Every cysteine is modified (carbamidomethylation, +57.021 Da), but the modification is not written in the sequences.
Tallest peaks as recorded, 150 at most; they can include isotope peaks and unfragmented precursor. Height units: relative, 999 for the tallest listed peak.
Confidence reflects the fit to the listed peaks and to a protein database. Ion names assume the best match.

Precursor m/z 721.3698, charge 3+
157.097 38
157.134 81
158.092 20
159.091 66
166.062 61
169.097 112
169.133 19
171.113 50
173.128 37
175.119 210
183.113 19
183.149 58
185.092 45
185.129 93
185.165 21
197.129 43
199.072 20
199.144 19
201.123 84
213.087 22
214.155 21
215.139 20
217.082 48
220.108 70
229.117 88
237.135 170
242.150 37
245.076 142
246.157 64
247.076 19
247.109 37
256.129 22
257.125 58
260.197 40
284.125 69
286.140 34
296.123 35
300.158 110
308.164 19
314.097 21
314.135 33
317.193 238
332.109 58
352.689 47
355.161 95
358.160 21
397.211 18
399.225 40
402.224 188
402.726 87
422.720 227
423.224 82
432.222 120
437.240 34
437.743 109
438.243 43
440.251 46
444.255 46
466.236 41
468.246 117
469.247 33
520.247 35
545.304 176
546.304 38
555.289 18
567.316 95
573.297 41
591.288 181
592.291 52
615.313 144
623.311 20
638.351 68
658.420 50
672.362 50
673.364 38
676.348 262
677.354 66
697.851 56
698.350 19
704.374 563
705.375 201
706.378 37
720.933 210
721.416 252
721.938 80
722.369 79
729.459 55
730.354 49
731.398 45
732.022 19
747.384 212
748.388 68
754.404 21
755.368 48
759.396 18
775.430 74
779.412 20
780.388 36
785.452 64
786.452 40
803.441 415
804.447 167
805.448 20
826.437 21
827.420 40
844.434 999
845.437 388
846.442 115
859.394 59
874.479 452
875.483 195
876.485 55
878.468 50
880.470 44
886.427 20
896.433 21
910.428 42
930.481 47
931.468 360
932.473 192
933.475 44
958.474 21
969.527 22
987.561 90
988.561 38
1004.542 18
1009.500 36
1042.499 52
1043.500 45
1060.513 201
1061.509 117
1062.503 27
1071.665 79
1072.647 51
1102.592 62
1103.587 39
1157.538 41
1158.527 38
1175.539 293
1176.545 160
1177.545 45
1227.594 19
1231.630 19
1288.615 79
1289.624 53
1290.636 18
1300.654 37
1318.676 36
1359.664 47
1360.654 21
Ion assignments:
844.434 → y8
704.374 → b7
874.479 → b9
803.441 → b8
845.437 → y8 M+1
931.468 → y9
1175.539 → y11
676.348 → y6
317.193 → y3
422.720 → y8++
747.384 → y7
175.119 → y1
1060.513 → y10
705.375 → b7 M+1
875.483 → b9 M+1
932.473 → y9 M+1
402.224 → b8++
591.288 → b6
545.304 → y5
237.135 → b2
804.447 → b8 M+1
1176.545 → y11 M+1
245.076 → internal-DE
432.222 → y4
468.246 → internal-PDAAL
1061.509 → y10 M+1
846.442 → y8 M+2
169.097 → internal-PA
300.158 → internal-ALD
437.743 → b9++
355.161 → internal-PDAA
567.316 → internal-PDAALV
185.129 → internal-AL
987.561 → b10
229.117 → internal-LD
402.726 → b8++ M+1
201.123 → internal-LD-CO
423.224 → y8++ M+1
157.134 → internal-AL-CO
1288.615 → y12
284.125 → internal-PDA
748.388 → y7 M+1
677.354 → y6 M+1
246.157 → y2
1102.592 → b11
332.109 → internal-DES
876.485 → b9 M+2
1289.624 → y12 M+1
592.291 → b6 M+1
1042.499 → y10-H2O
171.113 → internal-VA
730.354 → y7-NH3
217.082 → internal-ES
352.689 → b7++
1359.664 → y13
1177.545 → y11 M+2
185.092 → internal-SP
1043.500 → y10-H2O M+1
933.475 → y9 M+2
438.243 → b9++ M+1
1157.538 → y11-H2O
466.236 → y9++
399.225 → internal-VALD
1103.587 → b11 M+1
988.561 → b10 M+1
546.304 → y5 M+1
157.097 → internal-SP-CO
1300.654 → b13-H2O
706.378 → b7 M+2
1318.676 → b13
520.247 → b5
296.123 → internal-ESP-H2O
314.135 → internal-ESP
469.247 → internal-PDAAL M+1
1062.503 → y10 M+2
256.129 → internal-SPA
213.087 → internal-PD
358.160 → internal-LDE
314.097 → internal-DES-H2O
199.072 → internal-ES-H2O
158.092 → y1-NH3
805.448 → b8 M+2
1231.630 → b12
1290.636 → y12 M+2
What it could be: {"VHPDAALVALDESPAMLDAAR": 0.99}
Mods: none | Chemical formula: C93H152N26O31S | Theoretical neutral mass: 2161.0838 Da | Precursor mass error: +1.8 ppm | Explained intensity: 77% | Bond coverage: 17 of 20 | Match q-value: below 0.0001 | Taxon: Frankia alni

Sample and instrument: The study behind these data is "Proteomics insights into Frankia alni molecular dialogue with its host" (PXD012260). This sample is of Frankia alni ACN14a origin. The sample: strain: ACN14a. Proteins were subjected to digestion with trypsin. Recorded on Q Exactive.